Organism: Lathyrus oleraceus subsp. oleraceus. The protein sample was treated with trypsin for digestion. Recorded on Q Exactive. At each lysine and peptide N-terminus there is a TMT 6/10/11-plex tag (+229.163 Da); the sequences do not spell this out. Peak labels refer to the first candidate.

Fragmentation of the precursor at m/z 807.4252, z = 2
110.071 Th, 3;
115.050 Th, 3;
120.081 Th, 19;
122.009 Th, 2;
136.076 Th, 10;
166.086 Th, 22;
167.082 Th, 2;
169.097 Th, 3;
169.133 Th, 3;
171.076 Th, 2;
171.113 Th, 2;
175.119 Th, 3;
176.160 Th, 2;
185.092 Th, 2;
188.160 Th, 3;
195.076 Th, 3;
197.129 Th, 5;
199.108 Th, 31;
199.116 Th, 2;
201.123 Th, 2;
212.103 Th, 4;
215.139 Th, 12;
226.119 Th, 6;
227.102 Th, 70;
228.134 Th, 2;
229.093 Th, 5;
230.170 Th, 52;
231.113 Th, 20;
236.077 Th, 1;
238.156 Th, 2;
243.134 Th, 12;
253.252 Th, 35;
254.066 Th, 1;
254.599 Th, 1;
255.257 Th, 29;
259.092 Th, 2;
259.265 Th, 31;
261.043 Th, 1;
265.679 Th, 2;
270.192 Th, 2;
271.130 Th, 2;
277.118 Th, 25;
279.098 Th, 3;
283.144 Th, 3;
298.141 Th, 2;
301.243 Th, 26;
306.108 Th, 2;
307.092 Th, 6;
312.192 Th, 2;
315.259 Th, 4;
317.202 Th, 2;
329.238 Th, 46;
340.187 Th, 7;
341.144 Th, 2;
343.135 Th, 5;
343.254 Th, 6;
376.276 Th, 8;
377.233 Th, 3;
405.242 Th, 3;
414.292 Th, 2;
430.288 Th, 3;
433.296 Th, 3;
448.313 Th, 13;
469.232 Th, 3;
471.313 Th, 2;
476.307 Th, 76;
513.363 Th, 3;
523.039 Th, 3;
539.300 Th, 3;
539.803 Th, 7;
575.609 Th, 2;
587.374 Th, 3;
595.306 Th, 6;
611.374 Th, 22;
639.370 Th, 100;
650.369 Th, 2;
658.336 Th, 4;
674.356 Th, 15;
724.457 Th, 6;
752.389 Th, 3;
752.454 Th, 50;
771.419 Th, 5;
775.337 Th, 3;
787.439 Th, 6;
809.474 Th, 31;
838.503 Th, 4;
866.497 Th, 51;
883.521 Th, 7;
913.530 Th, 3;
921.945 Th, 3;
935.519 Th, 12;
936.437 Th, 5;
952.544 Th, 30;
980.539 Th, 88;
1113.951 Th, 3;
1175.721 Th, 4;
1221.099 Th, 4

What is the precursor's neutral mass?
1612.836 Da, calculated as (m/z − 1.00728) × 2.

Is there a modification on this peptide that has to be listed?
No modifications to list.

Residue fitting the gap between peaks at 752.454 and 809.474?
The spacing comes out at 57.020. That corresponds to glycine (G), residue mass 57.021.

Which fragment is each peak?
166.086: y1 +F
329.238: b1 +V
476.307: b2 +F
639.370: b3 +Y
752.454: b4 +L
809.474: b5 +G
866.497: b6 +G
980.539: b7 +N
277.118: y2-H2O
301.243: a1
448.313: a2
611.374: a3
724.457: a4
838.503: a6
952.544: a7
115.050: internal-GG
171.113: internal-LG
199.108: internal-PE-CO
212.103: internal-NP
215.139: internal-EI-CO
227.102: internal-PE
228.134: internal-LGG
229.093: internal-GGN
243.134: internal-EI
340.187: internal-PEI
341.144: internal-NPE
469.232: internal-PEIE
120.081: imm F
136.076: imm Y
230.170: whole tag

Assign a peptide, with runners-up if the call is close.
VFYLGGNPEIEF, 99%